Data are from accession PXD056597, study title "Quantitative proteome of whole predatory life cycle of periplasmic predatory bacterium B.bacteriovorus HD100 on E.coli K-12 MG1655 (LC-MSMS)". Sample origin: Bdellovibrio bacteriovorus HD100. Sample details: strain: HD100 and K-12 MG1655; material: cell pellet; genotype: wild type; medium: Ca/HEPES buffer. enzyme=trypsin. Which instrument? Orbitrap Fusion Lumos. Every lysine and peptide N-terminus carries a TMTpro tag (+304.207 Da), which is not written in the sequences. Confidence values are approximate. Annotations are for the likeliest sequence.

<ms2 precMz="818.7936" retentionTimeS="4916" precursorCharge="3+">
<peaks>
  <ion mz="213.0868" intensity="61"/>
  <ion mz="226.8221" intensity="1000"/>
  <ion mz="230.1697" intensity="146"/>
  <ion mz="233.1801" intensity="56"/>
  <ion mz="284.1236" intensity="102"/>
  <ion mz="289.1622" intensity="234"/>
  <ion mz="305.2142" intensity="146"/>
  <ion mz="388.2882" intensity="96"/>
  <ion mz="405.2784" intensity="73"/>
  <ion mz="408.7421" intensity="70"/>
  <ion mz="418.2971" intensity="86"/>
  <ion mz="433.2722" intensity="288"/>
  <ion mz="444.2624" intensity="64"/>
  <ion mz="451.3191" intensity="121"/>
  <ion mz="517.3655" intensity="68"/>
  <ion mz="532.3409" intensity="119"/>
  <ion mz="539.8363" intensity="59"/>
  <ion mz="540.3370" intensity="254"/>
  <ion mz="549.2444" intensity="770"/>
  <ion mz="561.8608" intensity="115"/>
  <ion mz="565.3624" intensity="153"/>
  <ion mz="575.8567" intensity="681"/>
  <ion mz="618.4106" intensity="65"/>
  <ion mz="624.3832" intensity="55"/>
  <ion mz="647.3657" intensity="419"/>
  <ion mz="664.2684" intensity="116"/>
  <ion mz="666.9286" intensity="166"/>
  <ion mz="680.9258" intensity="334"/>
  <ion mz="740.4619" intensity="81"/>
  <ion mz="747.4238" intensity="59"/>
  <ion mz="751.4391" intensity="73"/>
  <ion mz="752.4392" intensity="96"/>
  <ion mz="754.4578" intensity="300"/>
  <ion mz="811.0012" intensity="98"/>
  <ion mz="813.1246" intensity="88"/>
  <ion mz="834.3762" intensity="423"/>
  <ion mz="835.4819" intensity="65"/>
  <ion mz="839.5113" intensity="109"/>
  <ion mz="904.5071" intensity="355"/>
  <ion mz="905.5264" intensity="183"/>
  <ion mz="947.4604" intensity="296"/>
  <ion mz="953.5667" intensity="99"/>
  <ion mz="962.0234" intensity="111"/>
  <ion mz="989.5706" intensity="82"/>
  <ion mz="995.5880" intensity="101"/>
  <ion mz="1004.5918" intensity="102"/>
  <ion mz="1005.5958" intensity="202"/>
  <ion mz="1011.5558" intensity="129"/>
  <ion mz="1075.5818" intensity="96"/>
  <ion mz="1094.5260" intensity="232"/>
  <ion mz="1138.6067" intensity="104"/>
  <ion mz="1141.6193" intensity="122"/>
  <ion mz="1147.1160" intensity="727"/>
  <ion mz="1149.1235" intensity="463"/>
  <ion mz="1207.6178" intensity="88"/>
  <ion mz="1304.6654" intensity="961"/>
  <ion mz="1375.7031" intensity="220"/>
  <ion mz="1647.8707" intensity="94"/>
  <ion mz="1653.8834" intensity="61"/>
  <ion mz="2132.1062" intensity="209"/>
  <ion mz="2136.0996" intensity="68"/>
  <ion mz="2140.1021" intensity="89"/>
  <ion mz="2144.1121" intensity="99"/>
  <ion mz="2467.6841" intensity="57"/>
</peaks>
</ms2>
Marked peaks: y3 +GGR 289.16 | y5 +ME 549.24 | y6 +D 664.27 | y8 +GI 834.38 | y9 +I 947.46 | y10 +F 1094.53 | y11 +L 1207.62 | y12 +P 1304.67 | y13 +A 1375.70 | y14^2 +K 904.51 | y15^2 +D 962.02 | y16^2 +V 1011.56 | b1 +Q 433.27 | b2 +V 532.34 | b3 +D 647.37 | b4^2 +K 540.34 | b5^2 +A 575.86 | b6^2 +P 624.38 | b7^2 +L 680.93 | b8^2 +F 754.46 | b9^2 +I 811.00 | b10^2 +G 839.51 | b12^2 +ID 953.57 | a1 405.28 | p-17^3 813.12 | tag ion 305.21
Call: QVDKAPLFIGIDMEGGR
Certainty: 99%
Modifications: only the fixed ones
Formula: C97[13C]14H182N24[15N]4O31S
Precursor error: -0.3 ppm
Share of listed intensity explained: 55%
Cleavages seen: 13 of 16
Taxon: Bdellovibrio bacteriovorus
Precursor neutral mass: 2453.359 Da
Probable second peptide in the scan: LVTDTAVPDAYSYWNK, charge 3, m/z 817.77; its peaks: y1 451.32 | b2 517.37 | y2 565.36 | b3 618.41 | y3 751.44 | b6 905.53 | b7 1004.59